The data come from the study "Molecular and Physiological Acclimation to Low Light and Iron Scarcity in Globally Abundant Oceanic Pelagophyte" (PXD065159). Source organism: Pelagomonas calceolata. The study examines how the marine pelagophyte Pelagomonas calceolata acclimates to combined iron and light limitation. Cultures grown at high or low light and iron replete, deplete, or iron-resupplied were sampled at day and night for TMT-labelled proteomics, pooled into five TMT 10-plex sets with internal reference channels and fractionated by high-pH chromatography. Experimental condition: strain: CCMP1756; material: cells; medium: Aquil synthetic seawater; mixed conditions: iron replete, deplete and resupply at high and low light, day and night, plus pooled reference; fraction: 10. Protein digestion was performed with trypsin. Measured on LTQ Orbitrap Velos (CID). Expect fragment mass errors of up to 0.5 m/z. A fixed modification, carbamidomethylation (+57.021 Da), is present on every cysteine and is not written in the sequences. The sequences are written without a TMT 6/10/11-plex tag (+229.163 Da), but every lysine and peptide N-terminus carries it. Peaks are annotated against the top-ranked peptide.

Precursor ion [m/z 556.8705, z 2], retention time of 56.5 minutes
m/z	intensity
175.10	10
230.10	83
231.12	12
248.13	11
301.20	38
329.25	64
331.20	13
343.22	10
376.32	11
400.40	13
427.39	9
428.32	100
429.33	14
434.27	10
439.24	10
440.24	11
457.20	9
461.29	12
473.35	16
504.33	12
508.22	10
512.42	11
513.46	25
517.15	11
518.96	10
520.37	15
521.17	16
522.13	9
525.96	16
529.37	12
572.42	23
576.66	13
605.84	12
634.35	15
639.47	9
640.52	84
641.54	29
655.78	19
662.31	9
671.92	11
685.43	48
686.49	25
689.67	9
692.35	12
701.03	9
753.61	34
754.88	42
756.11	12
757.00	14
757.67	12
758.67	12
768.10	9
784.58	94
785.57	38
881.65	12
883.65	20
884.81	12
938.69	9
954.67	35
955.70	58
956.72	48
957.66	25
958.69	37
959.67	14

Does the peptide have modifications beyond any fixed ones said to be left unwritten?
No, nothing to report.

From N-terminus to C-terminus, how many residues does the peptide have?
8 amino acid residues.

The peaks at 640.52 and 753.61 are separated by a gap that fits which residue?
The match is leucine or isoleucine (L/I): gap 113.09, residue mass 113.08.

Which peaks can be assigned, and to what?
175.10 = y1 +R, 473.35 = y4 +LQG, 572.42 = y5 +V, 685.43 = y6 +I, 784.58 = y7 +V, 329.25 = b1 +V, 428.32 = b2 +V, 640.52 = b4 +IV, 753.61 = b5 +L, 881.65 = b6 +Q, 938.69 = b7 +G, 301.20 = a1, 400.40 = a2, 513.46 = a3, 343.22 = y3-NH3 or y6^2, 429.33 = b2 M+1, 641.54 = b4 M+1, 686.49 = y6 M+1, 785.57 = y7 M+1

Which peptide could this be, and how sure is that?
VVIVLQGR, high